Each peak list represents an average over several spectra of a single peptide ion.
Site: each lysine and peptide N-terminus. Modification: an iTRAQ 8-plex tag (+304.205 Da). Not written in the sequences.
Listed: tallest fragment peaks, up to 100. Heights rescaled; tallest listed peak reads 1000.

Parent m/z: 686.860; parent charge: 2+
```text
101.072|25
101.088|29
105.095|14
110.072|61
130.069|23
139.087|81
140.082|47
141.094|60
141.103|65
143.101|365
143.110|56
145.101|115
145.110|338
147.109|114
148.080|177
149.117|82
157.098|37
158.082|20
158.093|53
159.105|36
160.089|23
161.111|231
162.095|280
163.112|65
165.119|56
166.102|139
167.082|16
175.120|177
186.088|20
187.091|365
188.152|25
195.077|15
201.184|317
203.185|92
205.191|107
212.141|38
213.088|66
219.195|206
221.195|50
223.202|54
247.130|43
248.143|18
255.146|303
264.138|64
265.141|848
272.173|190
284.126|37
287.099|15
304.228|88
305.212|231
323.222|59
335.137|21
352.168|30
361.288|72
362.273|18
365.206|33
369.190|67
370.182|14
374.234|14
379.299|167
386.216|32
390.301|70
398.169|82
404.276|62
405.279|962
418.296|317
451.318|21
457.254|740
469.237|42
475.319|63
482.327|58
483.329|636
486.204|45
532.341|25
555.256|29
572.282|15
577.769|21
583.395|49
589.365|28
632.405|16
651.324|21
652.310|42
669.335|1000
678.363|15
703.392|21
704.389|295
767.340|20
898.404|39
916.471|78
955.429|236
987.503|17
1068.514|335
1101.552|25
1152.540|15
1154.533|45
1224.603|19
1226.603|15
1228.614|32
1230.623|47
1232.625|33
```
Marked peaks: 175.120 is y1, 272.173 is y2, 386.216 is y3, 457.254 is y4, 572.282 is y5, 669.335 is y6, 898.404 is y9, 955.429 is y10, 418.296 is b1, 475.319 is b2, 532.341 is b3, 589.365 is b4, 704.389 is b5, 916.471 is b7, 987.503 is b8, 1101.552 is b9, 158.093 is y1-NH3, 255.146 is y2-NH3, 369.190 is y3-NH3, 555.256 is y5-NH3, 651.324 is y6-H2O, 652.310 is y6-NH3, 767.340 is y7-NH3, 390.301 is a1, 284.126 is internal PDA, 287.099 is internal GGGD, 398.169 is internal PDAN, 305.212 is tag ion
Candidate peptides:
1. LGGGDPDANPR 0.99
Formula: C50[13C]7H93N18[15N]O20 | Calculated mass: 1371.7049 Da | Matched intensity: 35% | Backbone bonds with an ion: 10 of 10 | Protein's organism: Escherichia coli | Order not fixed by the main ion series: none

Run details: This sample is of Escherichia coli origin. Acquired with HCD fragmentation.